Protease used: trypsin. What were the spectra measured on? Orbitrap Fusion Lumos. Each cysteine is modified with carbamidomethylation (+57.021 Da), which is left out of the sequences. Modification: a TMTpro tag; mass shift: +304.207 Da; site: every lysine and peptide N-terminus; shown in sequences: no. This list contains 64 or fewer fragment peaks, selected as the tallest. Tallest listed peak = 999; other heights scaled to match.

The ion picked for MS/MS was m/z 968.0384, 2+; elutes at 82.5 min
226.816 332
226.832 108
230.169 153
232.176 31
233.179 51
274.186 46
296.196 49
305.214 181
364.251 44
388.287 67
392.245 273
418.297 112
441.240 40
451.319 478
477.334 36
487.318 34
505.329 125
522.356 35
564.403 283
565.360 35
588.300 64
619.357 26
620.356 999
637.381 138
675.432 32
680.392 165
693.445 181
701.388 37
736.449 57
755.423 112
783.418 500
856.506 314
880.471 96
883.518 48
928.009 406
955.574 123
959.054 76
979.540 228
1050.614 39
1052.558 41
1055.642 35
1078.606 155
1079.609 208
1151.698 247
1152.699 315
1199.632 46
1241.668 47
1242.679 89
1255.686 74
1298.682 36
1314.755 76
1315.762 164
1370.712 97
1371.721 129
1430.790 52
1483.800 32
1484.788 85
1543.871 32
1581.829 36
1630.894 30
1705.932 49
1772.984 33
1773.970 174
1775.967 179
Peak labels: 451.319 y1; 637.381 y3; 736.449 y4; 883.518 y5; 1255.686 y9; 1370.712 y10; 418.297 b1; 565.360 b2; 680.392 b3; 1052.558 b7; 1199.632 b8; 1298.682 b9; 620.356 y3-NH3; 305.214 cleaved tag; 1371.721 y10 M+1
Best candidate: LFN[Deamidated]GSEVFVGEK
How sure: 99%
Modifications: deamidation on N3
Precursor mass error: -1.2 ppm
Cleavages seen: 7 of 11
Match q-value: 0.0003
Protein: FecR protein domain-containing protein (Bd3031, Q6MIW4)
Order not fixed by the main ion series: G4-V7, G10-E11